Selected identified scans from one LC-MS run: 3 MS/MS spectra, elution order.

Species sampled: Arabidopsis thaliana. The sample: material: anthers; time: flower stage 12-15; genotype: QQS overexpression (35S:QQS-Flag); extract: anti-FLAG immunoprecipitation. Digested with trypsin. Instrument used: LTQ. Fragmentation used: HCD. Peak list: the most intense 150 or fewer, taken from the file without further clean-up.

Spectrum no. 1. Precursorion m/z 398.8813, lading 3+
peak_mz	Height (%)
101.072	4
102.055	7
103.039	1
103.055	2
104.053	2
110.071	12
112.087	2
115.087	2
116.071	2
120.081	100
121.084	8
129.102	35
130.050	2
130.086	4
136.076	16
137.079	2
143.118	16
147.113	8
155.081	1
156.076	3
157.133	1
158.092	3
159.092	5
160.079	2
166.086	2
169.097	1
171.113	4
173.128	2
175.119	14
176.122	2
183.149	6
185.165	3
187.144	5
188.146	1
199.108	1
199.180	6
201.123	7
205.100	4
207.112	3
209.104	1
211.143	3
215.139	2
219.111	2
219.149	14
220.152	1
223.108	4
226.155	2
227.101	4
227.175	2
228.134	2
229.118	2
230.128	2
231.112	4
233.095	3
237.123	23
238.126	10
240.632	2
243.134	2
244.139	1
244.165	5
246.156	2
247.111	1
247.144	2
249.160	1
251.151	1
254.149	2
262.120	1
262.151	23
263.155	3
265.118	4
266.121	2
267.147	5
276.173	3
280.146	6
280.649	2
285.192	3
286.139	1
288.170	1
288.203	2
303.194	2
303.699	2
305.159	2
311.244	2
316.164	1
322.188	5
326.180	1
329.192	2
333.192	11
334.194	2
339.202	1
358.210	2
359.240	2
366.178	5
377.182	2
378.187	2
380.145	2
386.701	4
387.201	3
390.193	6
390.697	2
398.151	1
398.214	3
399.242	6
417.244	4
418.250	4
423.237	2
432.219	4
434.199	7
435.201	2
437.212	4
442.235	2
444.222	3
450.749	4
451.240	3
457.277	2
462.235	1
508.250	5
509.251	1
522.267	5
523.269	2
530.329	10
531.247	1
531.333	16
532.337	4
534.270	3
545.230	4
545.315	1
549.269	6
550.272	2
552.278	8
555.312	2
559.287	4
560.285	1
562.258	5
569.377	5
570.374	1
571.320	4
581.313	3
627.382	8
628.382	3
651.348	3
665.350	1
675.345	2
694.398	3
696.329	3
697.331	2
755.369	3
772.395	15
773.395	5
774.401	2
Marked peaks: 101.072: immonium Q | 112.087: immonium R-NH3 | 120.081: immonium F | 121.084: immonium F M+1 | 158.092: y1-NH3 | 175.119: y1 | 176.122: y1 M+1 | 244.139: y2-H2O | 262.151: y2 | 263.155: y2 M+1 | 267.147: a2 | 339.202: PLQ internal | 377.182: y3 | 378.187: y7-NH3++ | 386.701: y7++ | 387.201: y7++ M+1 | 423.237: b3 | 434.199: y4 | 435.201: y4 M+1 | 442.235: y8-NH3++ | 450.749: y8++ | 545.230: y5-NH3 | 562.258: y5 | 675.345: y6 | 755.369: y7-NH3 | 772.395: y7 | 773.395: y7 M+1 | 774.401: y7 M+2
Candidate: FFKPLQGDSR, probability 99%
PTMs: none; Molecular formula: C55H83N15O15; Calculated mass: 1193.6193 Da; Bond coverage: 8 of 9; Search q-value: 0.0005

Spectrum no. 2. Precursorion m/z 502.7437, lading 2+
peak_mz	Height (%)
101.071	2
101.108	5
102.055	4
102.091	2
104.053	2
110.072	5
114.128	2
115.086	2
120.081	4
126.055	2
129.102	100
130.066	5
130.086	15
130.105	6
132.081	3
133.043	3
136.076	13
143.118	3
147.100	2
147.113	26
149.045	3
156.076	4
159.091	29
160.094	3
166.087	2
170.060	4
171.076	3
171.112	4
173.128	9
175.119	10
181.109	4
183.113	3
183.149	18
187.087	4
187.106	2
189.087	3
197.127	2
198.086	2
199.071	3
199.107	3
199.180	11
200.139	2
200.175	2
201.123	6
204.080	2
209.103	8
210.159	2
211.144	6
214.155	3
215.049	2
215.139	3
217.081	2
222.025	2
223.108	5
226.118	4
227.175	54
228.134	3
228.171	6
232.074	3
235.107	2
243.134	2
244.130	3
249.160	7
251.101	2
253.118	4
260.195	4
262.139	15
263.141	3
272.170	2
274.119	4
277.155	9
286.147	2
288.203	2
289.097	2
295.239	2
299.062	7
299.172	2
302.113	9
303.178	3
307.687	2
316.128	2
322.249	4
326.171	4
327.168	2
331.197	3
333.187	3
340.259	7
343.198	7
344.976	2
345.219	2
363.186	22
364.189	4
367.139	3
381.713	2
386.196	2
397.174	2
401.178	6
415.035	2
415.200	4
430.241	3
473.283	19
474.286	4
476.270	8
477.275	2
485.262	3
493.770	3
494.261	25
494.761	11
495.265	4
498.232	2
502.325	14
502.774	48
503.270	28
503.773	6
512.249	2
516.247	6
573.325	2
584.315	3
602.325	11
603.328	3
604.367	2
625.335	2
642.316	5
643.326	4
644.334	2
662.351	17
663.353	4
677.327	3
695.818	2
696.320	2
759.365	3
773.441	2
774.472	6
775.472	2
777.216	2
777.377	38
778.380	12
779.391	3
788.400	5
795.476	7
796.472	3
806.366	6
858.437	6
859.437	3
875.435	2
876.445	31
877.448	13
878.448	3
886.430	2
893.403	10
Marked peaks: 101.071: immonium Q | 102.055: a1 | 159.091: immonium W | 160.094: immonium W M+1 | 175.119: y1 | 189.087: a2 | 199.071: b2-H2O | 217.081: b2 | 286.147: y2-NH3 | 303.178: y2 | 386.196: y6-NH3++ | 473.283: y4 | 474.286: y4 M+1 | 584.315: y5-H2O | 602.325: y5 | 603.328: y5 M+1 | 788.400: y6 | 875.435: y7
Candidate: ESWEGLQR, probability 90%
PTMs: none; Molecular formula: C43H65N13O15; Calculated mass: 1003.4723 Da; Bond coverage: 6 of 7; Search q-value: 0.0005
Probably co-isolated: KVDWLTDK/2 at m/z 502.77, with 147.113: y1 | 228.171: b2 | 262.139: y2 | 343.198: b3 | 363.186: y3 | 476.270: y4 | 662.351: y5 | 777.377: y6 | 858.437: b7 | 876.445: y7

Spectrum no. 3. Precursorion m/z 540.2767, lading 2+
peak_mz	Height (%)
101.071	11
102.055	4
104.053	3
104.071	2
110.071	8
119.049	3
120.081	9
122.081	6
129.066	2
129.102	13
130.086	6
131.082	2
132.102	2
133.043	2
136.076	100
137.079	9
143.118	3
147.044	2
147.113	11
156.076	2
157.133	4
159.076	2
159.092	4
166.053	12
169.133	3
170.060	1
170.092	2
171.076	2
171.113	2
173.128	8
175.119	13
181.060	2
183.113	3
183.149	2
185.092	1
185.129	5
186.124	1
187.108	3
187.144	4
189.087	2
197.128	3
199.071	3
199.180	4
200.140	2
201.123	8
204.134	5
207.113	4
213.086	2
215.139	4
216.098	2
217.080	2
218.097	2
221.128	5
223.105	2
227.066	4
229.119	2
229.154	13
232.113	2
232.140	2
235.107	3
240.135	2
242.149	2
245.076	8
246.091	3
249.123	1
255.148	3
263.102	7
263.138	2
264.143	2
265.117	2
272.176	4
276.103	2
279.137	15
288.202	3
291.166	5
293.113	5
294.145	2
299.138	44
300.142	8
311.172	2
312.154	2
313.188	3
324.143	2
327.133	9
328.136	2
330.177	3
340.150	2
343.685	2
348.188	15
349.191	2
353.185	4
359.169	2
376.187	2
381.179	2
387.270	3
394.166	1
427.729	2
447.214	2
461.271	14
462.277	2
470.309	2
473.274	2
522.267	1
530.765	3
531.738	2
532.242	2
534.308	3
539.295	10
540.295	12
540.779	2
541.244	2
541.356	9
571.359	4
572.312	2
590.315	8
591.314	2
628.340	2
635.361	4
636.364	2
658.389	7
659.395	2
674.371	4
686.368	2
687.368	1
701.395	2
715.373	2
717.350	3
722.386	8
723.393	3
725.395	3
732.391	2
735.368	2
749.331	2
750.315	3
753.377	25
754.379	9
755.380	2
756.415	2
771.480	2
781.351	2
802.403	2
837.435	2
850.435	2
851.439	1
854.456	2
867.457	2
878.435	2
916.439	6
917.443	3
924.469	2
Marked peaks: 102.055: a1 | 104.053: immonium M | 175.119: y1 | 217.080: a2 | 227.066: b2-H2O | 245.076: b2 | 288.202: y2 | 340.150: b3-H2O | 353.185: y6-NH3++ | 387.270: y3 | 470.309: y4-CH4SO | 534.308: y4 | 571.359: y5-CH4SO | 658.389: y6-CH4SO | 659.395: y6-CH4SO M+1 | 722.386: y6 | 723.393: y6 M+1
Candidate: EDLSTM(+15.99)VIR, probability 90%
PTMs: oxidation on M6; Molecular formula: C44H78N12O17S; Calculated mass: 1078.5329 Da; Bond coverage: 6 of 8; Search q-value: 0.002